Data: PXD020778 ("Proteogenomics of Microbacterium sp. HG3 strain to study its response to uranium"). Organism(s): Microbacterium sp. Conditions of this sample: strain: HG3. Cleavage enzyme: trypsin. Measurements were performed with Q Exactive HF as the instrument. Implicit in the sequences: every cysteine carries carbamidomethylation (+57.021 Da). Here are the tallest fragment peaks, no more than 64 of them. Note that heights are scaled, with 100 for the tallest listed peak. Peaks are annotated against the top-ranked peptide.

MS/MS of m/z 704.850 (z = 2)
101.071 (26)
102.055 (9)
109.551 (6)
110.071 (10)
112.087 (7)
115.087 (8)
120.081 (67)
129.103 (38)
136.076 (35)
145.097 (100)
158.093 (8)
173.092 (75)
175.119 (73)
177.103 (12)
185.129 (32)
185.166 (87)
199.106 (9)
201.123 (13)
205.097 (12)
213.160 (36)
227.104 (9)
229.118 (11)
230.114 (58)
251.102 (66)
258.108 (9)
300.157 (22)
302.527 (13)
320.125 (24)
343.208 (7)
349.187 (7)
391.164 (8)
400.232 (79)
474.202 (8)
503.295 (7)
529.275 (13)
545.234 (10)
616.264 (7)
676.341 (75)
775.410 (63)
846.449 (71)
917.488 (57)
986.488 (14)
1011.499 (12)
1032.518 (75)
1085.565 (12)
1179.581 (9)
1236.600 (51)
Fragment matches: 175.119 (y1), 343.208 (y3), 400.232 (y4), 529.275 (y5), 676.341 (y6), 775.410 (y7), 846.449 (y8), 917.488 (y9), 1032.518 (y10), 1179.581 (y11), 1236.600 (y12), 173.092 (b2), 230.114 (b3), 158.093 (y1-NH3), 474.202 (b5-H2O), 545.234 (b6-H2O), 145.097 (a2), 177.103 (internal GF-CO), 205.097 (internal GF), 258.108 (internal DAA), 320.125 (internal GFD), 391.164 (internal AGFD), 102.055 (imm E), 112.087 (imm R-NH3), 120.081 (imm F)
Putative peptide: TAGFDAAVFEGPAR [99%]
Molecular formula: C63H93N17O20; Explained intensity: 67%; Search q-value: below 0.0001